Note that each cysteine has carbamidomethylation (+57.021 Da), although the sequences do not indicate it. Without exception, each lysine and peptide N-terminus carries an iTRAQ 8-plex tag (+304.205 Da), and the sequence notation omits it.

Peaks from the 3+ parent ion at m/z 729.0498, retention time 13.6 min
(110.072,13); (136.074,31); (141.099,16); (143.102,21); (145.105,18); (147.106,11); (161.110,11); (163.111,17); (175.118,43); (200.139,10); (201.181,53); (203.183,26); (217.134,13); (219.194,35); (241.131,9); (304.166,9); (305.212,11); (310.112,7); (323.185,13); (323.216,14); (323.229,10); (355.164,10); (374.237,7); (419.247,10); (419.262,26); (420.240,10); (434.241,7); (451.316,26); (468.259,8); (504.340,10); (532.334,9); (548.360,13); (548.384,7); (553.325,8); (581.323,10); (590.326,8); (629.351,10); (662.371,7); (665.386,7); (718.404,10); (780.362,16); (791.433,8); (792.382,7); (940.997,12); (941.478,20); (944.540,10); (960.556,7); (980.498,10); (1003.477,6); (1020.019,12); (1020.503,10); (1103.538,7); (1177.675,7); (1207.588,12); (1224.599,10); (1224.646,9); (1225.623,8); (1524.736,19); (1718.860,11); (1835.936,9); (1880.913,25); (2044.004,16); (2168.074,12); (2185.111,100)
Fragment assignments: y1 at 175.118 | y2 at 304.166 | y6 at 780.362 | y8 at 980.498 | y10 at 1224.599 | y13 at 1524.736 | b1 at 419.262 | b2 at 532.334 | b4 at 718.404 | b14++ at 941.478 | y10-NH3 at 1207.588 | a2 at 504.340 | imm Y at 136.074 | cleaved tag at 305.212
Likeliest peptide: NIEGSRPFTVQANYER (secure)
Elemental formula: C88[13C]7H149N28[15N]O30
Calculated monoisotopic mass: 2184.1230 Da
Precursor error: +2.1 ppm
Bond coverage: 9 of 15
Source protein: Pyruvate kinase (Ahy_B05g078538, A0A444Z7B2)
Residues: 179-194

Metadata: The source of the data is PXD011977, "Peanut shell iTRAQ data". Source species: Arachis hypogaea. Conditions of this sample: run type: fraction series; material: shell; extract: high-pH reversed-phase peptide fraction; itraq channels: mixed treatment conditions. Proteolysis was carried out with trypsin. The instrument was TripleTOF 5600.